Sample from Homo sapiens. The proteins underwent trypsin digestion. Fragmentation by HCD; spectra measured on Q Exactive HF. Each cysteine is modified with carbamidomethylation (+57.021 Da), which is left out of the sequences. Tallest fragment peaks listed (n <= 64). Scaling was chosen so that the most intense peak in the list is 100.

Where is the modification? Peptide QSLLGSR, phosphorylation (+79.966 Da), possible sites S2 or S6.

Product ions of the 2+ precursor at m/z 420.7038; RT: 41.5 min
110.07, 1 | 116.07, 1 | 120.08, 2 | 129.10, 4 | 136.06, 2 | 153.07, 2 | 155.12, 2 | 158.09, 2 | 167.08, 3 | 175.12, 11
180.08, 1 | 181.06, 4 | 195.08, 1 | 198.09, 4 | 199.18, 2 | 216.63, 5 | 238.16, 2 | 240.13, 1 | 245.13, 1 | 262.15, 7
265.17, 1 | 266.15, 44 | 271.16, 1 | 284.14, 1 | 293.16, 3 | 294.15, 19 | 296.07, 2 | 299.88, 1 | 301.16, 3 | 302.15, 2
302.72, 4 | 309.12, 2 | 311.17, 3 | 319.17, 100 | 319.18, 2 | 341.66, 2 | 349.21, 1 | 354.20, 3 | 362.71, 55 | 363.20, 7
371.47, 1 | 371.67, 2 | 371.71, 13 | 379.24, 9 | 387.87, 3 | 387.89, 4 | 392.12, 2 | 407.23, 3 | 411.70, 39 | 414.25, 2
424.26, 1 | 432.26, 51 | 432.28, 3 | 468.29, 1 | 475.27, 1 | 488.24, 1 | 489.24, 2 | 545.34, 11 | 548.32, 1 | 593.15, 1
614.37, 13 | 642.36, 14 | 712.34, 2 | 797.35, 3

The modification is assigned to S2: QS[+79.9663]LLGSR. S2 fits y(3) at 319.17, y(4) at 432.26 and y(5) at 545.34; the alternative, S6, fails to.

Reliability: 99%
Marked peaks:
ion	m/z
y(1)-NH3	158.09
y(1)	175.12
b(2)-H3PO4	198.09
y(4)^2	216.63
y(2)-NH3	245.13
y(2)	262.15
b(2)	296.07
y(3)-H2O	301.16
y(3)-NH3	302.15
b(3)-H3PO4	311.17
y(3)	319.17
precursor-H3PO4^2	371.71
b(3)-NH3	392.12
precursor-H2O^2	411.70
y(4)-H2O	414.25
b(4)-H3PO4	424.26
y(4)	432.26
y(5)	545.34
y(6)-H3PO4	614.37
y(6)	712.34